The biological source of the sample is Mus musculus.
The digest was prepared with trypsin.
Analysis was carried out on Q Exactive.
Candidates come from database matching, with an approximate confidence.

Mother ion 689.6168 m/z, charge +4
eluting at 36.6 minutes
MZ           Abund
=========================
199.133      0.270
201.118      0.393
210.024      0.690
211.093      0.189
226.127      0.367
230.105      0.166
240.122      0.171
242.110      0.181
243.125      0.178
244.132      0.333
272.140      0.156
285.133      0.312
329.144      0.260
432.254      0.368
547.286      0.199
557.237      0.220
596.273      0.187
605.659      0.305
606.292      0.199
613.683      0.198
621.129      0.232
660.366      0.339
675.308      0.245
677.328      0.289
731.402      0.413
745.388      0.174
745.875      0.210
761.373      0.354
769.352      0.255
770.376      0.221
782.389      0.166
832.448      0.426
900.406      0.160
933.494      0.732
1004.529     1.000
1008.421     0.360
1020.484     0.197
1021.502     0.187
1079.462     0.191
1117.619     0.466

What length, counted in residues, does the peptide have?
A total of 27 residues.

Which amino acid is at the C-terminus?
R, arginine.

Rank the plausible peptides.
#1 HFNTGPKPSSTAAGVSVIATTALDKER - 99%

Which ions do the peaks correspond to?
285.133 is b(2), 432.254 is y(3), 547.286 is y(4), 557.237 is b(5), 660.366 is y(5), 677.328 is b(14)++, 731.402 is y(6), 761.373 is b(16)-H2O++, 770.376 is b(16)++, 782.389 is b(7), 832.448 is y(7), 933.494 is y(8), 1004.529 is y(9), 1117.619 is y(10)